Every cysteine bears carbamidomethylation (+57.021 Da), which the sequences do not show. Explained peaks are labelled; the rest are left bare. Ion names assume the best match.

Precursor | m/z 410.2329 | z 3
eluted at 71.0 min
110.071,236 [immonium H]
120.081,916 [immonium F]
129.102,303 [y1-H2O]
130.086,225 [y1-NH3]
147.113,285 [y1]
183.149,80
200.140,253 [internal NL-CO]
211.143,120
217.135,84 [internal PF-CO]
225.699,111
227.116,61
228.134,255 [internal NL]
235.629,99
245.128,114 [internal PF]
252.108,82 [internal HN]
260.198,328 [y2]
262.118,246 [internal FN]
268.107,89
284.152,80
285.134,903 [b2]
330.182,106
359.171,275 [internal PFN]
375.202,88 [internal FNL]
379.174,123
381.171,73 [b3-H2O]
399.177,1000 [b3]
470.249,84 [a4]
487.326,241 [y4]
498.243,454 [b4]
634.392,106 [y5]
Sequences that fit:
#1 FHNVPFNLLK (99%)
Modified residues: none
Chemical formula: C60H89N15O13
Theoretical neutral mass: 1227.6764 Da
Precursor error: +0.4 ppm
Intensity explained: 88%
Bonds covered: 7 of 9
Protein: Stress-related protein (LOC101250630, A0A3Q7I6U3)
Residues: 109-118
Measured neutral mass: 1227.677 Da
Order not shown by the fragments: F1-H2, N7-L8

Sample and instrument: The sample material stems from Solanum lycopersicum. Experimental condition: strain: Micro-Tom; material: stamens from 10 mm floral buds. For digestion, trypsin was used. Instrument of acquisition: Q Exactive.